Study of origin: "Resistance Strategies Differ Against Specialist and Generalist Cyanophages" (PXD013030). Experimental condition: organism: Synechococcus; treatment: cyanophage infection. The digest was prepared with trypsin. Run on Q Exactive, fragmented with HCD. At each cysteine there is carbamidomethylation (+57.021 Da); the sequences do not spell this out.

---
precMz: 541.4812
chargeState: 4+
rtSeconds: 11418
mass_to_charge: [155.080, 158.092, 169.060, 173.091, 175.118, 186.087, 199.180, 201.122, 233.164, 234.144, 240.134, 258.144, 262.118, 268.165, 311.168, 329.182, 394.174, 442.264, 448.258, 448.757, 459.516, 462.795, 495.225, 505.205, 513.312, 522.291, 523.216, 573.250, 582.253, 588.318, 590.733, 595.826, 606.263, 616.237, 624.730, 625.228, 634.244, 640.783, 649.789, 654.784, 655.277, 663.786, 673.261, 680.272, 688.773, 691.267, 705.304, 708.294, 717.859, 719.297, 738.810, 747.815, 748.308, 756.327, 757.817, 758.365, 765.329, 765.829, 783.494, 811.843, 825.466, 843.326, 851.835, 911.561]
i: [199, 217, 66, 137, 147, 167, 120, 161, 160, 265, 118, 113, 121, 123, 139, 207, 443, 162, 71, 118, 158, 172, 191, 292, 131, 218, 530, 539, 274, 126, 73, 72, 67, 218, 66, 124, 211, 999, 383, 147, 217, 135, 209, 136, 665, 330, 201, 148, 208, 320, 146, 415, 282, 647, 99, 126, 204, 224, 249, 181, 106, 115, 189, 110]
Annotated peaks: 234.144 y2 +SK; 394.174 y3 +C; 523.216 y4 +E; 708.294 y6 +GQ; 688.773 y11++; 851.835 y13++ +YY; 505.205 y4-H2O; 634.244 y5-NH3; 691.267 y6-NH3; 843.326 y13-NH3++; 173.091 a2
Shortlist:
* EAFLYYPIQYEGQECSK plus a calcium ion in place of two protons (+37.947 Da), site not determined - about even, 40%
Precursor neutral mass: 2161.896 Da